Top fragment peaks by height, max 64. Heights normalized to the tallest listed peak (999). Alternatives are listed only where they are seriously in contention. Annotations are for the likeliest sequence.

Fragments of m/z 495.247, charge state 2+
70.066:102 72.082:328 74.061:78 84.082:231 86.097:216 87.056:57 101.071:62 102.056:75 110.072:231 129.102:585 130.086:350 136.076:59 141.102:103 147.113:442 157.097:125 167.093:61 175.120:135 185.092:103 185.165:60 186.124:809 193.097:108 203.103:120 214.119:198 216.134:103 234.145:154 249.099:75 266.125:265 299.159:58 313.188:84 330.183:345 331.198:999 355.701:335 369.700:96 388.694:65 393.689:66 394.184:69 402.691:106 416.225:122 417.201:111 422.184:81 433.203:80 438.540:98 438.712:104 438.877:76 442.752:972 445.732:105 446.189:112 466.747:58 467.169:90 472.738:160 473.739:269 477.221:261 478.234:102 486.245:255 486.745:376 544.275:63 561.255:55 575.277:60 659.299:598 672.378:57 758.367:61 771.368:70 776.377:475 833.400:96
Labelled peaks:
147.113	y1 +K
234.145	y2 +S
331.198	y3 +P
561.255	y5 +DD
776.377	y7 +SK
388.694	y7^2
214.119	b2 +(cam)-GV
544.275	b5 +SKD
659.299	b6 +D
129.102	y1-H2O
130.086	y1-NH3
216.134	y2-H2O
313.188	y3-H2O
758.367	y7-H2O
87.056	a1
186.124	a2
486.245	precursor-H2O^2
157.097	int. PS-CO
185.092	int. PS
446.189	int. SKDD
70.066	P immonium
72.082	V immonium
84.082	K-NH3 immonium
Peptide candidates:
1. (cam)-GVSKDDPSK 0.70
2. something unlisted 0.30
Neutral mass: 988.479 Da

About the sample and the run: Conditions of this sample: organism: Synechococcus; treatment: cyanophage infection. Proteins were digested with trypsin. Spectra from Q Exactive, fragmentation method HCD.